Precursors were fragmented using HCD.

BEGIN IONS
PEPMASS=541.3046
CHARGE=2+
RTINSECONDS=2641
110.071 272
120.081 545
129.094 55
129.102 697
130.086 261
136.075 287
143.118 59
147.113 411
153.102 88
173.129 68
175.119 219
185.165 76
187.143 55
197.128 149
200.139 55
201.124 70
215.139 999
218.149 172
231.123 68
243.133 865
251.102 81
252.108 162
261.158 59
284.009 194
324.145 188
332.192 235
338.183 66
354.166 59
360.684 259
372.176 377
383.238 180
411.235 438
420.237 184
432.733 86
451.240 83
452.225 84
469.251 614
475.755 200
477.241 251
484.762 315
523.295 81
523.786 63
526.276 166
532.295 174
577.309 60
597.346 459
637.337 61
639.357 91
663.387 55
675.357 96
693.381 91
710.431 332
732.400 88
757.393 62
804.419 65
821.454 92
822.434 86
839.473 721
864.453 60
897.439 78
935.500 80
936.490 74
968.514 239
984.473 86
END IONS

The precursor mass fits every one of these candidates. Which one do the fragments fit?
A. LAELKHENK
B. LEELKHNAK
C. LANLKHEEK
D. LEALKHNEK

B fits best. Tally of matched b and y ions: 7 for A, 15 for B, 4 for C and 7 for D.

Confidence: 0.99
Marked peaks: 147.11 -> y1+; 218.15 -> y2+; 332.19 -> y3+; 469.25 -> y4+; 597.35 -> y5+; 710.43 -> y6+; 839.47 -> y7+; 420.24 -> y7++; 968.51 -> y8+; 484.76 -> y8++; 243.13 -> b2+; 372.18 -> b3+; 864.45 -> b7+; 432.73 -> b7++; 935.50 -> b8+; 129.10 -> y1-H2O+; 130.09 -> y1-NH3+; 200.14 -> y2-H2O+; 201.12 -> y2-NH3+; 451.24 -> y4-H2O+; 452.23 -> y4-NH3+; 821.45 -> y7-H2O+; 411.24 -> y7-H2O++; 475.76 -> y8-H2O++; 354.17 -> b3-H2O+; 732.40 -> b6-H2O+; 215.14 -> a2+; 532.30 -> precursor-H2O++; 252.11 -> int. HN; 110.07 -> immonium H